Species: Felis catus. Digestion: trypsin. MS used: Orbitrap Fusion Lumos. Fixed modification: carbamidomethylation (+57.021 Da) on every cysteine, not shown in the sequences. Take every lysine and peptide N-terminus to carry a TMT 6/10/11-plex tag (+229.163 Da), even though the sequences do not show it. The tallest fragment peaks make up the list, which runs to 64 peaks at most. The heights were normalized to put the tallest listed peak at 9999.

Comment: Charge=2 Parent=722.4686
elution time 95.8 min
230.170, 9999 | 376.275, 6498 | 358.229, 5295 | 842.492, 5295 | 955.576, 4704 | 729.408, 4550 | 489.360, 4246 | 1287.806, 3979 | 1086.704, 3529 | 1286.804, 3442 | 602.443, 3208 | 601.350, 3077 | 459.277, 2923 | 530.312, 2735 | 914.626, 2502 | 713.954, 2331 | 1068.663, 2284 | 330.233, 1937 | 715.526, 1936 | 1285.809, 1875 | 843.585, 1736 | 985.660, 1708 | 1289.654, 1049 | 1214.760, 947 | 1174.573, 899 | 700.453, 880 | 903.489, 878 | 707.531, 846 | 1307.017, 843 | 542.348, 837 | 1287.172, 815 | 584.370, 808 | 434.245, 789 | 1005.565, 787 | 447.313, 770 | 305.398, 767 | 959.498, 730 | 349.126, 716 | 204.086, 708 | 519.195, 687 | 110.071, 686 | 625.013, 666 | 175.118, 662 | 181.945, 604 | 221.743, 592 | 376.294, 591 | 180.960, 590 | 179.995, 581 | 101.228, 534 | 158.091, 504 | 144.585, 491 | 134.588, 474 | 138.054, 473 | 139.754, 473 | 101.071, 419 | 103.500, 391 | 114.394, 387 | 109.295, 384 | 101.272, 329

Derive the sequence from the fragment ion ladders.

The 2+ precursor at m/z 722.4686 corresponds to a neutral mass of 1442.923 Da.

y-ion ladder, read starting at the C-terminus, from H2O plus a proton (19.018):
y1 376.275: +357.257 = K(+229.16)
y2 489.360: +113.085 = L/I
y3 602.443: +113.083 = L/I
y4 715.526: +113.083 = L/I
y5 843.585: +128.059 = Q
y6 914.626: +71.041 = A
y7 985.660: +71.034 = A
y8 1086.704: +101.044 = T
From the last y ion to the whole peptide (MH+): 357.23 = Q with the terminal +229.16

Take a proton (1.007) as the start and read the b series from the N-terminus:
b1 358.229: +357.222 = Q with the terminal +229.16
b2 459.277: +101.048 = T
b3 530.312: +71.035 = A
b4 601.350: +71.038 = A
b5 729.408: +128.058 = Q
b6 842.492: +113.084 = L/I
b7 955.576: +113.084 = L/I
b8 1068.663: +113.087 = L/I
What remains between the final b ion and the whole peptide (MH+, less water)? 357.26 = K(+229.16)

QTAAQLILK, calculated mass 1442.923 Da, is the peptide that was matched. The steps do not tell L from I, so the letters chosen there are not shown by the ladders.

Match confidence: confident, 99%
Peak assignments:
- y1, 376.28
- y2, 489.36
- y3, 602.44
- y4, 715.53
- y5, 843.59
- y6, 914.63
- y7, 985.66
- y8, 1086.70
- b1, 358.23
- b2, 459.28
- b3, 530.31
- b4, 601.35
- b5, 729.41
- b6, 842.49
- b7, 955.58
- b8, 1068.66
- a1, 330.23
- p-NH3++, 713.95
- imm Q, 101.07
- cleaved tag, 230.17